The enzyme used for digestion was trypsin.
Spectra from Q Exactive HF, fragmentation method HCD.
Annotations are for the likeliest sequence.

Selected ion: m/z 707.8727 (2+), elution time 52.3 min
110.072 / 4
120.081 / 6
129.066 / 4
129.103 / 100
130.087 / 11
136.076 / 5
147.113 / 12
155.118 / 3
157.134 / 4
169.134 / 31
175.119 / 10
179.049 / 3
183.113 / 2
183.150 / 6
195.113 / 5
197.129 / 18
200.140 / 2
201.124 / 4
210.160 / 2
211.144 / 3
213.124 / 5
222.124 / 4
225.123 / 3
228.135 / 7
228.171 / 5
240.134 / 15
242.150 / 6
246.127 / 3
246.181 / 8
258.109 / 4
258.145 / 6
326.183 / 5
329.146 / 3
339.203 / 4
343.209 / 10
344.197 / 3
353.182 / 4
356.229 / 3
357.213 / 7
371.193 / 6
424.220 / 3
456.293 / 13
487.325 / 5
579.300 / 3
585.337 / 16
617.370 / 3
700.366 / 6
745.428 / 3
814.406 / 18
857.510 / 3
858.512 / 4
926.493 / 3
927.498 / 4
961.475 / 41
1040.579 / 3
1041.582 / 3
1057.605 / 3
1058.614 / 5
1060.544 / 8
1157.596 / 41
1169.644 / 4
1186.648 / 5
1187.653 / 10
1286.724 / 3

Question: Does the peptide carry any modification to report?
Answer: No, there is none to report.

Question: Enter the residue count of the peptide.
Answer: Peptide length = 12 residues.

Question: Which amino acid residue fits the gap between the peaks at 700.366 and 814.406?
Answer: Between the peaks lies a gap of 114.040, matching asparagine (N), for which the residue mass is 114.043.

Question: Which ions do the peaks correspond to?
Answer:
ion	m/z
y1 +R	175.12
y3 +PA	343.21
y4 +L	456.29
y5 +E	585.34
y6 +D	700.37
y7 +N	814.41
y8 +F	961.48
y9 +V	1060.54
y10 +P	1157.60
y10 2+	579.30
b2 +KE	258.15
y3-NH3	326.18
b2-H2O	240.13
internal-PVF	344.20
imm(F)	120.08

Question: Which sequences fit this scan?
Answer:
1) KEPVFNDELPAR (near certain)

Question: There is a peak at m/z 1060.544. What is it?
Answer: The peak at m/z 1060.544 comes from y9, that is, the last 9 residues (VFNDELPAR), charge 1+.

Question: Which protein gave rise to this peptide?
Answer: Flavin-containing monooxygenase 3 (Fmo3, P97501), residues 280 to 291.